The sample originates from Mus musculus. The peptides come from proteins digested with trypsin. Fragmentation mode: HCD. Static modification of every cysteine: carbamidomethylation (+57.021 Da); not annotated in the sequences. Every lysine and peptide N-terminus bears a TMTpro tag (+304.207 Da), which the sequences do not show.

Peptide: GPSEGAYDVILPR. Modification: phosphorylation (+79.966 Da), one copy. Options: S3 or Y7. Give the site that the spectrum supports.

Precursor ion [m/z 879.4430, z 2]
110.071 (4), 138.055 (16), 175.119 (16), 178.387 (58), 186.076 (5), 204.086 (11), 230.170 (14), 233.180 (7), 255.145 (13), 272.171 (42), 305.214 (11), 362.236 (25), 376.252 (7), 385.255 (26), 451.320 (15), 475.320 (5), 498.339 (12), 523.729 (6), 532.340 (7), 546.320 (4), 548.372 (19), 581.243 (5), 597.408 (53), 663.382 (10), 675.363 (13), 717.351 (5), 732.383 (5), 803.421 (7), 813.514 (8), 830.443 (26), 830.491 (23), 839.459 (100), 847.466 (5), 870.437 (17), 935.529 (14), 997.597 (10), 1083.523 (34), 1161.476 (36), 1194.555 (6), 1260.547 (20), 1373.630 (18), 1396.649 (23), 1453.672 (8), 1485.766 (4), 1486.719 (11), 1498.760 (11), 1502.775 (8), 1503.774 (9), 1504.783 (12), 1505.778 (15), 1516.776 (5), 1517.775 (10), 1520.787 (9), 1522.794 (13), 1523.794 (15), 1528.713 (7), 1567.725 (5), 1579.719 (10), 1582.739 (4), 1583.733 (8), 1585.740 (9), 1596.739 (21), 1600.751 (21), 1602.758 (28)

The site is Y7, that is, GPSEGAY[+79.9663]DVILPR. The site that agrees with b4 at 675.363, b6 at 803.421 and y9 at 1083.523 is Y7 and not S3.

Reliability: 99%
Ions assigned: 597.408 [y5], 272.171 [y2], 1161.476 [b8], 1083.523 [y9], 385.255 [y3], 362.236 [b1], 1396.649 [y12], 1260.547 [b9], 1373.630 [b10], 870.437 [prec-H2O(2+)], 175.119 [y1], 255.145 [y2-NH3], 675.363 [b4], 498.339 [y4], 305.214 [cleaved tag], 1486.719 [b11], 803.421 [b6], 1194.555 [y10-H2O], 732.383 [b5], 546.320 [b3]